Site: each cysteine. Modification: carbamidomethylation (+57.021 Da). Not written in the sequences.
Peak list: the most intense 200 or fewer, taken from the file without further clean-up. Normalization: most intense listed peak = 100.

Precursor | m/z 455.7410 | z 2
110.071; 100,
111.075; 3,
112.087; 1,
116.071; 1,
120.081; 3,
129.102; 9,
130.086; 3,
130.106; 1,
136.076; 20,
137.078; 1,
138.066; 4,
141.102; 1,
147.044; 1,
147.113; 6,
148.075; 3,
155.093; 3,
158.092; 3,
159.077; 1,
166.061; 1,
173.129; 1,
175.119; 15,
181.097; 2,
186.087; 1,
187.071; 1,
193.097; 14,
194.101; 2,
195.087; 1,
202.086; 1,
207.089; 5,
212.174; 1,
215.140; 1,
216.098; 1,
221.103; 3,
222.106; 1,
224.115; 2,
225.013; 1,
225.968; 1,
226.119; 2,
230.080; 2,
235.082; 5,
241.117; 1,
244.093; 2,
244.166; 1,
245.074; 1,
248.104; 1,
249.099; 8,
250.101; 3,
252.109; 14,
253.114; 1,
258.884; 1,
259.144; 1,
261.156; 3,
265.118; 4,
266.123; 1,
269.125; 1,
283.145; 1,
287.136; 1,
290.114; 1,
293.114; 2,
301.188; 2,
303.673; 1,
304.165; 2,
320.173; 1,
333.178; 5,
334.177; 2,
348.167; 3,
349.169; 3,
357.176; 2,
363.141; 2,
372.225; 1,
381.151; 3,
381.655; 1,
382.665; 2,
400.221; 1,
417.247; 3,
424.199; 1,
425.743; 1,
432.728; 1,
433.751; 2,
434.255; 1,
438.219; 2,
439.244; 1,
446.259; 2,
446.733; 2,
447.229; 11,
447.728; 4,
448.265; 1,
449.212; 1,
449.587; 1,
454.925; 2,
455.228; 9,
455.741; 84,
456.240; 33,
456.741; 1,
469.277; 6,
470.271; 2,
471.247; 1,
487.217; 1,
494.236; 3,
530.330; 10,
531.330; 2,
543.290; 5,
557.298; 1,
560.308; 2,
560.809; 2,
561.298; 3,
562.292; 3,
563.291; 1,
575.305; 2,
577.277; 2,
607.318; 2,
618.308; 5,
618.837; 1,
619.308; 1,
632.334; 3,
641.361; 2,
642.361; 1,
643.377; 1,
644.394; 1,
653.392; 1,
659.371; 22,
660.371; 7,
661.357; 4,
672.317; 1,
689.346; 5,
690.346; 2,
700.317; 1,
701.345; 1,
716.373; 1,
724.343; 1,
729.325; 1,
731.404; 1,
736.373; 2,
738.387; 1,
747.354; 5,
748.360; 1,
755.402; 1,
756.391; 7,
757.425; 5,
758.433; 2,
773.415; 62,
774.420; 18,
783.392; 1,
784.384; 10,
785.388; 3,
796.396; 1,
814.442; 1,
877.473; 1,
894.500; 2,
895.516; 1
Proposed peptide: HNELLER [high]
Error: +0.7 ppm | Intensity explained: 62% | Order not fixed by the main ion series: none
Fragment assignments: H immonium 110.071; H immonium isotope 111.075; R-17 immonium 112.087; y1-17 158.092; y1 175.119; internal NE-28 216.098; a2 224.115; b2-17 235.082; internal NE 244.093; b2 252.109; b2 isotope 253.114; y2-17 287.136; y2 304.165; internal NEL 357.176; b3-18 363.141; b3 381.151; y3-17 400.221; y3 417.247; p-18^2+ 446.733; p-17^2+ 447.229; p-17^2+ isotope 447.728; p^2+ 455.741; p^2+ isotope 456.240; p^2+ 2nd isotope 456.741; b4 494.236; y4 530.330; y4 isotope 531.330; b5 607.318; y5-18 641.361; y5-18 isotope 642.361; y5 659.371; y5 isotope 660.371; y6-18 755.402; y6-17 756.391; y6 773.415; y6 isotope 774.420
Probable co-eluting peptide: LRPLYNHPAGPK (3+), giving y1 147.113; y2 244.166; y3 301.188; y4 372.225; y5 469.277; b7 894.500

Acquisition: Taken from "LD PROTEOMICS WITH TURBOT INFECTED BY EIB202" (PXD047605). Sample from Scophthalmus maximus. Recorded for this sample: material: liver lipid droplets; time: 48 hours post-injection; treatment: PBS injection (control). Proteins were subjected to digestion with trypsin. Run on Q Exactive HF, fragmented with HCD.